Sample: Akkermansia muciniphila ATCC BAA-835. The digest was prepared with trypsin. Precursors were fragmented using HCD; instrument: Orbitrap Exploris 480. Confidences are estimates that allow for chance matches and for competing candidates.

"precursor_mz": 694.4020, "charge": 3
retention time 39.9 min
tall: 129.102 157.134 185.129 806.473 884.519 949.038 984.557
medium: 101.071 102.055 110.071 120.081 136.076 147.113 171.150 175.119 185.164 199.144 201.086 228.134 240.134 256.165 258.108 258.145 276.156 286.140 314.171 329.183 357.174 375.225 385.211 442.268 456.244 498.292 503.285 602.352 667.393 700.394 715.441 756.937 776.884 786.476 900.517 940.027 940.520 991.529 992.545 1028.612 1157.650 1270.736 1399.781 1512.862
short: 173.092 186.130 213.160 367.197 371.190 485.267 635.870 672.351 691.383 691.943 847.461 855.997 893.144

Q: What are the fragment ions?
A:
  101.071 immonium Q
  102.055 immonium E
  129.102 y1-H2O
  147.113 y1
  157.134 a2
  171.150 internal VV-CO
  173.092 internal AE-CO
  185.129 b2
  185.164 internal VI-CO
  186.130 b2 isotope
  199.144 internal VV
  201.086 internal AE
  213.160 internal VI
  228.134 internal VQ
  256.165 internal GVV
  258.108 internal AEG
  258.145 y2-H2O
  276.156 y2
  286.140 internal EGV
  314.171 b3
  371.190 b4
  375.225 y3
  385.211 internal EGVV
  456.244 internal VQVE
  485.267 y4-H2O
  503.285 y4
  602.352 y5
  635.870 y11^2
  691.383 y12-H2O^2
  700.394 y12^2
  715.441 y6
  756.937 y13^2
  786.476 y7
  806.473 y14^2
  855.997 y15^2
  884.519 y16^2
  900.517 y8
  940.027 y17-H2O^2
  940.520 y17-NH3^2
  949.038 y17^2
  984.557 y18^2
  1028.612 y9
  1157.650 y10
  1270.736 y11
  1399.781 y12
  1512.862 y13

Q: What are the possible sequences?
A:
* IAEGVVIELEKNAIVQVEK (0.99)

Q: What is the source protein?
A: Sec translocon accessory complex subunit YajC (Amuc_0275, B2UMR1), residues 92 to 110.

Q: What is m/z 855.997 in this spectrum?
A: The peak at m/z 855.997 is y15^2: the last 15 residues (VVIELEKNAIVQVEK), charge 2+.

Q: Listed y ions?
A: y1, y2, y3, y4, y5, y6, y7, y8, y9, y10, y11, y12, y13, y14, y15, y16, y17 and y18.